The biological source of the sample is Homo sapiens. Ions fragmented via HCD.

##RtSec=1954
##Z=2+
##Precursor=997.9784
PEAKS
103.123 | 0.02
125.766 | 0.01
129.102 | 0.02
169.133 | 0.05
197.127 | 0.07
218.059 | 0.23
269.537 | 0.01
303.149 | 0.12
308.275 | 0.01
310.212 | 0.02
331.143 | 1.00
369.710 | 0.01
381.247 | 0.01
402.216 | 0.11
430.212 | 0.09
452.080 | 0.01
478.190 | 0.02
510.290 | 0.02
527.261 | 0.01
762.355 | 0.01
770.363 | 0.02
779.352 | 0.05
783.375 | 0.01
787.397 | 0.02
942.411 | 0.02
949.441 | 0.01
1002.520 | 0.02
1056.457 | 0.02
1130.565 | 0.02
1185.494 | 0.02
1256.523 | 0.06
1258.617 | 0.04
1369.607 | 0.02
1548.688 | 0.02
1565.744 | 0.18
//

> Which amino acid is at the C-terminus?
Aspartate, D.

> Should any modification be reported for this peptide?
Yes, the peptide carries carbamidomethylation on C1.

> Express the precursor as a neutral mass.
A neutral mass of 1993.942 Da follows from (m/z − 1.00728) × 2.

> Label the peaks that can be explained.
169.133 int. VP-CO, 197.127 int. VP, 218.059 b2, 303.149 a3, 310.212 int. LVP, 331.143 b3, 381.247 int. PVLA, 402.216 a4, 430.212 b4, 478.190 int. AENY, 510.290 int. PVLAE, 527.261 b5, 779.352 y7, 783.375 y14++, 942.411 y8, 1056.457 y9, 1185.494 y10, 1256.523 y11, 1369.607 y12, 1548.688 y14-NH3, 1565.744 y14

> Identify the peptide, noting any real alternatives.
C[Carbamidomethyl]GLVPVLAENYKSQQSSD
Confidence in the match: 99%

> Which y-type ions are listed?
y7, y8, y9, y10, y11, y12 and y14.

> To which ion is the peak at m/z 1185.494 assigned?
m/z 1185.494 is assigned as y10, that is, the last 10 residues (ENYKSQQSSD), charge 1+.